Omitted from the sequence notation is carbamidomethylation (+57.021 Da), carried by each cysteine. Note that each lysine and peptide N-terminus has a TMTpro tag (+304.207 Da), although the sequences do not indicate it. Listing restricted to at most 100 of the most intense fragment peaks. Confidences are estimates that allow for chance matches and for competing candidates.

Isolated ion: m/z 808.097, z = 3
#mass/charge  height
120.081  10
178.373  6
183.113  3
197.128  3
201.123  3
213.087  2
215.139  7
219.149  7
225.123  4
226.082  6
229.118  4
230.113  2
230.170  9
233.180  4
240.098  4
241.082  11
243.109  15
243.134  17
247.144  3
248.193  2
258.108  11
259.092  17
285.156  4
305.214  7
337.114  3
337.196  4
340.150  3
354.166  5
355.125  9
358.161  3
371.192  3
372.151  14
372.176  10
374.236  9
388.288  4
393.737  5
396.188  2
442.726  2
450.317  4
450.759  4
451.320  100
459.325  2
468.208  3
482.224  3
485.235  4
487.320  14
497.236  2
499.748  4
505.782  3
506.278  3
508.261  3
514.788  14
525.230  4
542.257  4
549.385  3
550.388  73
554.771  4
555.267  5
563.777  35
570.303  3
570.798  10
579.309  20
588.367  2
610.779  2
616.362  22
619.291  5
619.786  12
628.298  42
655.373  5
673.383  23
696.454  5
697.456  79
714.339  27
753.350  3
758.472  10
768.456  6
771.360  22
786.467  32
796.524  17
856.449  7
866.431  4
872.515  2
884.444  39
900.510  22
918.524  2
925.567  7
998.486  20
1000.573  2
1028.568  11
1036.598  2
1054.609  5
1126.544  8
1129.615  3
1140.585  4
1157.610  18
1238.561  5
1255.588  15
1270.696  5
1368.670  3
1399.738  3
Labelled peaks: 451.32 y1; 550.39 y2; 697.46 y3; 796.52 y4; 925.57 y5; 1054.61 y6; 714.34 b3; 771.36 b4; 884.44 b5; 998.49 b6; 1126.54 b7; 1255.59 b8; 1368.67 b9; 1036.60 y6-H2O; 487.32 b2-H3PO4; 616.36 b3-H3PO4; 673.38 b4-H3PO4; 753.35 b4-H2O; 786.47 b5-H3PO4; 866.43 b5-H2O; 900.51 b6-H3PO4; 1028.57 b7-H3PO4; 1157.61 b8-H3PO4; 1238.56 b8-NH3; 1270.70 b9-H3PO4; 1399.74 b10-H3PO4; 856.45 a5; 201.12 internal EV-CO; 215.14 internal LE-CO; 219.15 internal VF-CO; 225.12 internal LE-H2O; 229.12 internal EV; 230.11 internal QE-CO; 240.10 internal QE-H2O; 241.08 internal EE-H2O; 243.11 internal NQ; 243.13 internal LE; 247.14 internal VF; 258.11 internal QE; 259.09 internal EE; 285.16 internal GLN; 340.15 internal EEV-H2O; 354.17 internal ELE-H2O; 358.16 internal EEV; 371.19 internal QEL; 372.15 internal NQE; 372.18 internal ELE; 485.24 internal LNQE; 120.08 immonium F; 305.21 whole tag
Leading candidate: S[Phospho]LEGLNQELEEVFVK (very high)
Mods: phosphorylation on S1
Calculated monoisotopic mass: 2421.2690 Da
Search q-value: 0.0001
Protein's organism: Mus musculus

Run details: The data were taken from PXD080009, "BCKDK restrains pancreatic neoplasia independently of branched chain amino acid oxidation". The sample was taken from Mus musculus. Sample conditions: material: pancreas tissue; extract: phosphopeptide enrichment (Fe-NTA). Protease for the digest: trypsin. Recorded with HCD fragmentation (instrument: Orbitrap Fusion Lumos).